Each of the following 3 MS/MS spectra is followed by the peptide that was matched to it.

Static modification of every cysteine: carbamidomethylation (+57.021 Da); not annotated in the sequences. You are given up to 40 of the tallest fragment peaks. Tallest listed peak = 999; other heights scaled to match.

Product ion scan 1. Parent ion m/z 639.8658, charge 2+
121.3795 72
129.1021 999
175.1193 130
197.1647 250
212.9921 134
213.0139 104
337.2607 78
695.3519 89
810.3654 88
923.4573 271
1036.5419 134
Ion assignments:
y1	175.12
b3-H2O	337.26
y7	695.35
y8	810.37
y9	923.46
y10	1036.54
Proposed peptides: {"KIIIDTYGGAAR isolated at M+1": 0.90}
Formula: C57H96N16O17
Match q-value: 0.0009

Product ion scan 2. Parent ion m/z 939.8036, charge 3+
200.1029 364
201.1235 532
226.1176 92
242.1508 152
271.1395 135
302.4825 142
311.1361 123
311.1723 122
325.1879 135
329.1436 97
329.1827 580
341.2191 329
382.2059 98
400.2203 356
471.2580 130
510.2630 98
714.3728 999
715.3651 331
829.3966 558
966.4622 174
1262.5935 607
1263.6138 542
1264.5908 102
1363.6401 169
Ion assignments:
internal QA	200.10
b2	201.12
internal PQ	226.12
internal LQ	242.15
internal QAA	271.14
b3-H2O	311.17
internal NDV	329.14
b3	329.18
y3	341.22
b4-H2O	382.21
b4	400.22
b5	471.26
b6-H2O	510.26
y6	714.37
y7	829.40
y8	966.46
Proposed peptides: {"SLQAAGLEVGSINDVTPQAHN(deam)GCRPPK": 0.90}
Formula: C118H193N37O41S
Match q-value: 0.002

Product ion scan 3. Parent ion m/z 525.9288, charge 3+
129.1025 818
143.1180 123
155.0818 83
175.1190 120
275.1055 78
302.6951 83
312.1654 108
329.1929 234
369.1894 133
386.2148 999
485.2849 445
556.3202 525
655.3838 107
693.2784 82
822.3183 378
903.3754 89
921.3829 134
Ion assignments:
internal GP	155.08
y1	175.12
y3-NH3	312.17
y3	329.19
y4-NH3	369.19
y4	386.21
y5	485.28
y6	556.32
y7	655.38
b6	693.28
b7	822.32
b8-H2O	903.38
b8	921.38
Proposed peptides: {"EKPQEGEVVAVGPGR and an aluminium ion in place of three protons (+23.958 Da), position not fixed by the fragments": 0.90}

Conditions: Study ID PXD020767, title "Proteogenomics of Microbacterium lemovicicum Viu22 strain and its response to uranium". Organism: Microbacterium sp. LEw-1055. Proteins separated by SDS-PAGE, bands sliced and digested with trypsin; peptides analysed by nanoLC-MS/MS on a Q Exactive HF with a 180-min gradient. The sample was digested using trypsin. MS/MS acquired on Q Exactive HF.